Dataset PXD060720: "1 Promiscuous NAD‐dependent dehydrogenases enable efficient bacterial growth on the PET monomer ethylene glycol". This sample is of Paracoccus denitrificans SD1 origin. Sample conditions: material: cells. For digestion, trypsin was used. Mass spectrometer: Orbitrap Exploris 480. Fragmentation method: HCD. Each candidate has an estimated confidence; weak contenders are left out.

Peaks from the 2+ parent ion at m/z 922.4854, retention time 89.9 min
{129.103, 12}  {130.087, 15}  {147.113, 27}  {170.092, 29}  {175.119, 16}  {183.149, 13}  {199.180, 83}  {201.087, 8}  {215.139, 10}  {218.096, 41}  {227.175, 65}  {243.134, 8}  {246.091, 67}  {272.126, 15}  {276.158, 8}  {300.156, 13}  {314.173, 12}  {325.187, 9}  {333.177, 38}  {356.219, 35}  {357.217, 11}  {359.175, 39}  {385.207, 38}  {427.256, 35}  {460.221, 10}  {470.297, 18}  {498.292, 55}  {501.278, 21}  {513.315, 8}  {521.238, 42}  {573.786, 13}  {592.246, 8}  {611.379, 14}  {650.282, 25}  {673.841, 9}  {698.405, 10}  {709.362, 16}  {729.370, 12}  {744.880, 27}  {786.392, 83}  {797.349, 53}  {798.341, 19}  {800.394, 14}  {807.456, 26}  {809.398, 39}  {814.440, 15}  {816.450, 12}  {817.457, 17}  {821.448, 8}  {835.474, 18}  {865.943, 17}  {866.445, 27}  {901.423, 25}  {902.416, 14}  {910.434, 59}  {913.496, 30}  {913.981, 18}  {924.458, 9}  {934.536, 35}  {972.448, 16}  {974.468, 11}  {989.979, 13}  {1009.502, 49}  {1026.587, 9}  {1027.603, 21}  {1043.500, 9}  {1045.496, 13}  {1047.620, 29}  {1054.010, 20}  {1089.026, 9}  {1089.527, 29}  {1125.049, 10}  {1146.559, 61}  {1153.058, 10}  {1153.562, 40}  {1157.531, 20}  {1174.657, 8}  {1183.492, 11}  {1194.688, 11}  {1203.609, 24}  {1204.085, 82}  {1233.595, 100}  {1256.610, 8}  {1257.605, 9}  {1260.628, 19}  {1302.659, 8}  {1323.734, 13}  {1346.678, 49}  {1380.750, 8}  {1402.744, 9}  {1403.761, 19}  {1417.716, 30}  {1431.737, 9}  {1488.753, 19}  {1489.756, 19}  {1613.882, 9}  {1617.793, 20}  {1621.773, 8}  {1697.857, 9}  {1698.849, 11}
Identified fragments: y1 +K 147.113 | y2 +E 276.158 | y3 +G 333.177 | y5 +GM 521.238 | y6 +E 650.282 | y7 +F 797.349 | y8 +I 910.434 | y9 +V 1009.502 | y10 +H 1146.559 | y10(2+) 573.786 | y11 +S 1233.595 | y12 +L 1346.678 | y12(2+) 673.841 | y13 +A 1417.716 | y13(2+) 709.362 | y14 +A 1488.753 | y14(2+) 744.880 | y15 +E 1617.793 | y15(2+) 809.398 | y16(2+) +I 865.943 | b2 +LI 227.175 | b3 +E 356.219 | b4 +A 427.256 | b5 +A 498.292 | b6 +L 611.379 | b7 +S 698.405 | b8 +H 835.474 | b9 +V 934.536 | b10 +I 1047.620 | b11 +F 1194.688 | b12 +E 1323.734 | b13 +G 1380.750 | b16 +MGE 1697.857 | y1-18 129.103 | y1-17 130.087 | y15-18(2+) 800.394 | b8-18 817.457 | a2 199.180 | a5 470.297 | prec-17(2+) 913.981 | internal-EA 201.087 | internal-IE-28 215.139 | internal-IE 243.134 | internal-GMG 246.091 | internal-EAA 272.126 | internal-IEA 314.173 | internal-IEAA 385.207 | y16(2+) isotope 866.445 | y14 isotope 1489.756 | b16 isotope 1698.849
Peptide: LIEAALSHVIFEGMGEK [99%]
Formula: C83H134N20O25S
Bonds covered: 16 of 16
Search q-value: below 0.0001
Source protein: RpsU-divergently transcribed protein (Pden_2268, A1B4B6)
Taxon: Paracoccus denitrificans
Neutral mass: 1842.956 Da
Order not shown by the fragments: none